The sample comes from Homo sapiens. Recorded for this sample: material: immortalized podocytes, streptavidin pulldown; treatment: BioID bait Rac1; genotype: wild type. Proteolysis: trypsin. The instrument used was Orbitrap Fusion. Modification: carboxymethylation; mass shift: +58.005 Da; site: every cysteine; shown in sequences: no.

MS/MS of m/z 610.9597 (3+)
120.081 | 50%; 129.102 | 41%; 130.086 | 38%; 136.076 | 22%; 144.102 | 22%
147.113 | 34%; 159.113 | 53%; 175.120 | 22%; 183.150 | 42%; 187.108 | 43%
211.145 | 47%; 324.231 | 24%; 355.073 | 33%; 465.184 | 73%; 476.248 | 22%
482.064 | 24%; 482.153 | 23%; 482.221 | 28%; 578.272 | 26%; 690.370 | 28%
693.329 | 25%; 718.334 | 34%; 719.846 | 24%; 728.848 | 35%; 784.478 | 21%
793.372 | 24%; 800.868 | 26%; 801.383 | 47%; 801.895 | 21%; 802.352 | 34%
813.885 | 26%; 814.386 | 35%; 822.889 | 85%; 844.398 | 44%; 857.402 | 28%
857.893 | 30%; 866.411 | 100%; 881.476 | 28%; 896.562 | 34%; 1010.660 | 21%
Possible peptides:
#1 VSSTATTQDVIETLAEK plus a calcium ion in place of two protons (+37.947 Da), site not determined	40%
Annotation: 129.102 [y1-H2O] | 130.086 [y1-NH3] | 147.113 [y1] | 159.113 [a2] | 187.108 [b2] | 690.370 [y6] | 693.329 [y12^2] | 719.846 [y13-H2O^2] | 728.848 [y13^2] | 813.885 [y15-H2O^2] | 814.386 [y15-H2O^2 iso1] | 822.889 [y15^2] | 857.402 [y16-H2O^2] | 857.893 [y16-NH3^2] | 866.411 [y16^2]